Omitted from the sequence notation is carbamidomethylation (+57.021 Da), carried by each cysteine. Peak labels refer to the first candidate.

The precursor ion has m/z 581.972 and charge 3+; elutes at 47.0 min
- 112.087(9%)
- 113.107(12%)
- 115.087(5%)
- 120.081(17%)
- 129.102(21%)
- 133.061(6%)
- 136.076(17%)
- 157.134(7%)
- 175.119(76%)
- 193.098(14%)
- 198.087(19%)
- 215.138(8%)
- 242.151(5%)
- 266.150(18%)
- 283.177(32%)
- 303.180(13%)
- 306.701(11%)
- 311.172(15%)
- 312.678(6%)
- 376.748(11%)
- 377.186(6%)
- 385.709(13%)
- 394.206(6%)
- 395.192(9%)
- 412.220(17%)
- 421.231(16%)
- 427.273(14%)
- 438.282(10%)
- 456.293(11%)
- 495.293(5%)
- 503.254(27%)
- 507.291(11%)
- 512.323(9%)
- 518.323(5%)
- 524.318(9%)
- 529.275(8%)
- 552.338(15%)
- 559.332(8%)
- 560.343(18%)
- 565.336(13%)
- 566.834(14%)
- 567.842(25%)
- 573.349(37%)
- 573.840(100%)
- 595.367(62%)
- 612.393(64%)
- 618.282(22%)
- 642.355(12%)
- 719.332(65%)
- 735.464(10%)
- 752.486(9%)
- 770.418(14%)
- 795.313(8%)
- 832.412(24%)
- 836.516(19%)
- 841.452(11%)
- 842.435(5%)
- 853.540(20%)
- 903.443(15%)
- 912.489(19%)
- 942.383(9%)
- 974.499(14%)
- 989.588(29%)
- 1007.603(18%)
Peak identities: 112.087 is immonium R-NH3; 120.081 is b2-H2O 2+; 175.119 is y1; 303.180 is y2; 312.678 is b6-H2O 2+; 385.709 is b7 2+; 412.220 is b8-H2O 2+; 421.231 is b8 2+; 503.254 is y4; 529.275 is b5; 618.282 is y5; 642.355 is b6; 719.332 is y6; 770.418 is b7; 832.412 is y7; 841.452 is b8; 903.443 is y8; 912.489 is b9; 974.499 is y9
Leading candidate: KQNASLQAAITDAEQR
ID confidence: high, 99%
Chemical formula: C71H122N24O27; Bond coverage: 10 of 15; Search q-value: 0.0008; Protein match: Keratin, type II cytoskeletal 78 (KRT78, Q8N1N4); Order not fixed by the main ion series: K1-S5, A13-E14

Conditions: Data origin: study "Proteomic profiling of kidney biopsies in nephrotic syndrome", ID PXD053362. Species: Homo sapiens. Sample details: material: laser-microdissected kidney biopsy tissue (FFPE); clinical group: idiopathic nephrotic syndrome. Proteins were cut into peptides with trypsin. The measurements used Orbitrap Exploris 480 as the mass spectrometer and HCD for fragmentation.